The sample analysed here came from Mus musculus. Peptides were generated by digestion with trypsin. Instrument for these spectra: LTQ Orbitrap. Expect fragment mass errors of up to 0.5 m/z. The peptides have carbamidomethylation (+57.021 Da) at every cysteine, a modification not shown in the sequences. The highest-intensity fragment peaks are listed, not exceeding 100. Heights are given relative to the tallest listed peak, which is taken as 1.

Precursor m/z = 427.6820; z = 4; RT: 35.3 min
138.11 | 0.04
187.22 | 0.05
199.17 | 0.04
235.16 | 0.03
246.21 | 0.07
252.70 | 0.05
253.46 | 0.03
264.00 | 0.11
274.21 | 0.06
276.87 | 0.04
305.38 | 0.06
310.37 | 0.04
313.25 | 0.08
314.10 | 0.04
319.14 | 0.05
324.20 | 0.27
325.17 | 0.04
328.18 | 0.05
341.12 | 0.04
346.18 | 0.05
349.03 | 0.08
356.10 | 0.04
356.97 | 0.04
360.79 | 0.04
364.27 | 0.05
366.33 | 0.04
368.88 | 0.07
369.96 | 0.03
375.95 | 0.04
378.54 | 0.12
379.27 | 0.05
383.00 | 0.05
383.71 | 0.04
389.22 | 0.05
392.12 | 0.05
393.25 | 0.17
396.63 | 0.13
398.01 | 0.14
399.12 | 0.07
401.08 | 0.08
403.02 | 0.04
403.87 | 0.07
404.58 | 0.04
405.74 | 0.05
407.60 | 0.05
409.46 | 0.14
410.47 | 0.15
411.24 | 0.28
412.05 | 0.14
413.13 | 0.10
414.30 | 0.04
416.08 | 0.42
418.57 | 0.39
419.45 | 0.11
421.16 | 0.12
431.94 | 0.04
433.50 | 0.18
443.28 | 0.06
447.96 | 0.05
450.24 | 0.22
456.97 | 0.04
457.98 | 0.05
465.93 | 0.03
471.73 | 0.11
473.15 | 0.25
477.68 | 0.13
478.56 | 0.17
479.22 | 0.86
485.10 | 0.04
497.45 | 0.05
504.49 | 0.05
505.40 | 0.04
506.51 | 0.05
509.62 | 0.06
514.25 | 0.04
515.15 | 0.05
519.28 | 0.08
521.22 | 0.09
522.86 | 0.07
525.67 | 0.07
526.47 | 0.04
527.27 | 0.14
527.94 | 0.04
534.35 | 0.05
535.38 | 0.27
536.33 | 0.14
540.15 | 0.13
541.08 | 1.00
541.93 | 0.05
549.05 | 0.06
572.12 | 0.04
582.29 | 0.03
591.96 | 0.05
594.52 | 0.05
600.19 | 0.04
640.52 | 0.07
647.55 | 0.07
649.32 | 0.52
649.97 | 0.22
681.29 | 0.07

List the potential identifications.
SWHPEEFNCAHCK[+6.0201]
Confidence: high, 99%
Alternatives: none

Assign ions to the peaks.
313.25 = y2, 450.24 = y3, 521.22 = y4, 681.29 = y5, 471.73 = y7++, 649.32 = y10++, 433.50 = y10+++, 479.22 = y11+++, 541.08 = y12+++, 274.21 = b2, 411.24 = b3, 393.25 = b3-H2O

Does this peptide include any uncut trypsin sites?
Missed sites: 0.

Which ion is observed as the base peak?
The signal at m/z 541.08 corresponds to y12+++, namely the last 12 residues (WHPEEFNCAHCK), charge 3+.

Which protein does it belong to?
PDZ and LIM domain protein 5 (Pdlim5, Q8CI51), residues 433 to 445.

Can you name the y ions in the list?
y2, y3, y4, y5, y7, y10, y11 and y12.